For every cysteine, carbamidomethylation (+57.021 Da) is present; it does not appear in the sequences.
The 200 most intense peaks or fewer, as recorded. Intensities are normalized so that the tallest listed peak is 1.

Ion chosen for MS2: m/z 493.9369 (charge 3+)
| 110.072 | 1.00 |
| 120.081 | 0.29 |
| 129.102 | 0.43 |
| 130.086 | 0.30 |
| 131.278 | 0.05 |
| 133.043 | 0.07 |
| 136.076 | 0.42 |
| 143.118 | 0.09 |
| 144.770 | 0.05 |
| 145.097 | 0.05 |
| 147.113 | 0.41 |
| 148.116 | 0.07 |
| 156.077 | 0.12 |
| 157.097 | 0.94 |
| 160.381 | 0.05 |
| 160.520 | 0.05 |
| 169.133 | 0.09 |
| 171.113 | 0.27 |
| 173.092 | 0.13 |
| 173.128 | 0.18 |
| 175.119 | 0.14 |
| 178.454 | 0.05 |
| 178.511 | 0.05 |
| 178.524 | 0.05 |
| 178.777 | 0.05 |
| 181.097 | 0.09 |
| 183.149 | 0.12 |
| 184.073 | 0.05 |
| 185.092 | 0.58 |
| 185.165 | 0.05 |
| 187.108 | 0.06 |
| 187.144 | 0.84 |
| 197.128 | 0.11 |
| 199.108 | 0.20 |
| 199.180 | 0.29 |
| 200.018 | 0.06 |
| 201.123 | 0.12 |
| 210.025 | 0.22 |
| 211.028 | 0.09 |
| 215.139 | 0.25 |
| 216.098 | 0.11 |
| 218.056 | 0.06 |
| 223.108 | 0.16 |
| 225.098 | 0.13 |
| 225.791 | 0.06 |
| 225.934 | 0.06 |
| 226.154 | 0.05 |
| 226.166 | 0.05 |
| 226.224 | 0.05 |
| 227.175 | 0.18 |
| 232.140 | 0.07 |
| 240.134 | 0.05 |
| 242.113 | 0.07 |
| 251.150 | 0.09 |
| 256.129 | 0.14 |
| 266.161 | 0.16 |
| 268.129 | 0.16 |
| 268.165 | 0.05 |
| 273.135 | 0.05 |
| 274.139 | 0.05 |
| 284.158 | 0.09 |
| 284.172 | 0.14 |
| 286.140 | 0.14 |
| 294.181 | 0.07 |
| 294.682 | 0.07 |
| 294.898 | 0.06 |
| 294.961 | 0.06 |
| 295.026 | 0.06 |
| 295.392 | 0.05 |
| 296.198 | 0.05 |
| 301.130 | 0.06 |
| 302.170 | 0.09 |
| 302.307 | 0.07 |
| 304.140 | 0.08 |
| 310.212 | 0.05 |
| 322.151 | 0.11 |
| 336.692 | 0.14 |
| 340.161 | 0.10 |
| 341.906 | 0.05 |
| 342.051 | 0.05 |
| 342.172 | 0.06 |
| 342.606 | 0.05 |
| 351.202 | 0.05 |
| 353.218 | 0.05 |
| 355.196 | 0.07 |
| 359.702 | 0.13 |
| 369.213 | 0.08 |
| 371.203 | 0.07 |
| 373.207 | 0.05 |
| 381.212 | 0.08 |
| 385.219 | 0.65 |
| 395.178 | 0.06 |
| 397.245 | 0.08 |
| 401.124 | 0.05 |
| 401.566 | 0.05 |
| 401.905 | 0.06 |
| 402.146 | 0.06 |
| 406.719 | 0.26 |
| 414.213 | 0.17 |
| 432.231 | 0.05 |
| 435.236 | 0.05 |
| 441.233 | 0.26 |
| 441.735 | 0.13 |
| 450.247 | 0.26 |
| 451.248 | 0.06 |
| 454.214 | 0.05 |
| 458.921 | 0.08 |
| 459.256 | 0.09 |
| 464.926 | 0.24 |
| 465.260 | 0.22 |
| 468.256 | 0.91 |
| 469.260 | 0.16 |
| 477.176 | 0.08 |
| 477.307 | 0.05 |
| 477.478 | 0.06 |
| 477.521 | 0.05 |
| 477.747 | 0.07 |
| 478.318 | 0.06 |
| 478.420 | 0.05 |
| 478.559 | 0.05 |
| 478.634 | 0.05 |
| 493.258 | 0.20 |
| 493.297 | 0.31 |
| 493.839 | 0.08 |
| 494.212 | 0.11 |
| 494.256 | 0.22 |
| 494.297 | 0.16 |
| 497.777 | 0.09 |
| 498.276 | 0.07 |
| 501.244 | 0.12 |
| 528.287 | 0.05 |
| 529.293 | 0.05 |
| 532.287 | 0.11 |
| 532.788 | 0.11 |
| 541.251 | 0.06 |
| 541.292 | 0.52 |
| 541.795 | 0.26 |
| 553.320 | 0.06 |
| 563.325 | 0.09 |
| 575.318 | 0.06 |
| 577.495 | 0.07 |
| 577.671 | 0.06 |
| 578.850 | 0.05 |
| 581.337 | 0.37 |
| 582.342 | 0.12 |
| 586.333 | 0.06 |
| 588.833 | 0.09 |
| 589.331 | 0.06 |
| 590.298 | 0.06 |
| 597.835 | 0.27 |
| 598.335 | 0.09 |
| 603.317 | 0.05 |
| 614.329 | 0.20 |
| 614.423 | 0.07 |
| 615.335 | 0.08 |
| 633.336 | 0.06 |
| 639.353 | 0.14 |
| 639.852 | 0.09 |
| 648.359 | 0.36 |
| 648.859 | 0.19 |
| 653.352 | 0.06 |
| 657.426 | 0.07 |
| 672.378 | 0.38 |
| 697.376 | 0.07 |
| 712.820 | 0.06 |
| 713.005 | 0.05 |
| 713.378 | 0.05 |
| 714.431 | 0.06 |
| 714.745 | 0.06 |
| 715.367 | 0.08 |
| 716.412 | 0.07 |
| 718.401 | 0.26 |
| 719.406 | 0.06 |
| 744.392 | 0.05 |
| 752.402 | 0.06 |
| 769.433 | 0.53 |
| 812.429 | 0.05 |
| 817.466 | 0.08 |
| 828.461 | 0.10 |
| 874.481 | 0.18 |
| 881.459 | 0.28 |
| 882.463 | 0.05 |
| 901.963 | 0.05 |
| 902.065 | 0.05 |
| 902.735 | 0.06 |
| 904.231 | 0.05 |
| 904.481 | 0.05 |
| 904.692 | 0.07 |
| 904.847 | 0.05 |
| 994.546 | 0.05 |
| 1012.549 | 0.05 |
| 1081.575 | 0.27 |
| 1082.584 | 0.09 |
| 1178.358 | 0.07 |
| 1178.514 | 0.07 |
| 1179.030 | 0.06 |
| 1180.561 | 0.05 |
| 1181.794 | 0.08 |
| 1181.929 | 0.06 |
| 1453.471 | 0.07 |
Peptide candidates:
- SPTISIYHLPSHK (prob. 99%)
Modifications: none
Chemical formula: C68H106N18O19
Precursor mass error: +0.5 ppm
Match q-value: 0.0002
Taxon: Phaffia rhodozyma
Precursor neutral mass: 1478.789 Da
Annotation: 147.113 -> y1, 284.172 -> y2, 371.203 -> y3, 468.256 -> y4, 581.337 -> y5, 718.401 -> y6, 359.702 -> y6²⁺, 881.459 -> y7, 441.233 -> y7²⁺, 994.546 -> y8, 497.777 -> y8²⁺, 1081.575 -> y9, 541.292 -> y9²⁺, 597.835 -> y10²⁺, 648.359 -> y11²⁺, 464.926 -> y12³⁺, 185.092 -> b2, 286.140 -> b3, 1012.549 -> b9, 129.102 -> y1-H2O, 130.086 -> y1-NH3, 266.161 -> y2-H2O, 450.247 -> y4-H2O, 563.325 -> y5-H2O, 432.231 -> y7-H2O²⁺, 532.287 -> y9-H2O²⁺, 588.833 -> y10-H2O²⁺, 639.353 -> y11-H2O²⁺, 268.129 -> b3-H2O, 381.212 -> b4-H2O, 744.392 -> b7-H2O, 157.097 -> a2, 171.113 -> internal-PT-CO, 173.128 -> internal-IS-CO, 181.097 -> internal-PT-H2O, 187.144 -> internal-TI-CO, 197.128 -> internal-TI-H2O, 199.108 -> internal-PT, 201.123 -> internal-IS, 215.139 -> internal-TI, 225.098 -> internal-SH, 251.150 -> internal-HL, 273.135 -> internal-YH-CO, 284.158 -> internal-TIS-H2O, 301.130 -> internal-YH, 302.170 -> internal-TIS, 304.140 -> internal-PSH-H2O, 322.151 -> internal-PSH, 414.213 -> internal-IYH, 435.236 -> internal-HLPS, 501.244 -> internal-SIYH, 110.072 -> imm H, 136.076 -> imm Y, 148.116 -> y1 M+1, 441.735 -> y7²⁺ M+1, 451.248 -> y4-H2O M+1, 465.260 -> y12³⁺ M+1, 469.260 -> y4 M+1, 498.276 -> y8²⁺ M+1, 532.788 -> y9-H2O²⁺ M+1, 541.795 -> y9²⁺ M+1, 582.342 -> y5 M+1, 589.331 -> y10-H2O²⁺ M+1, 598.335 -> y10²⁺ M+1, 639.852 -> y11-H2O²⁺ M+1, 648.859 -> y11²⁺ M+1, 719.406 -> y6 M+1, 882.463 -> y7 M+1, 1082.584 -> y9 M+1

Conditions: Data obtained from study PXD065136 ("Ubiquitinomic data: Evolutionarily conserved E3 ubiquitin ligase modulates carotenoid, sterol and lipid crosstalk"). The sample material stems from Phaffia rhodozyma. The digesting enzyme was trypsin. Instrument and fragmentation method: Q Exactive HF-X, HCD.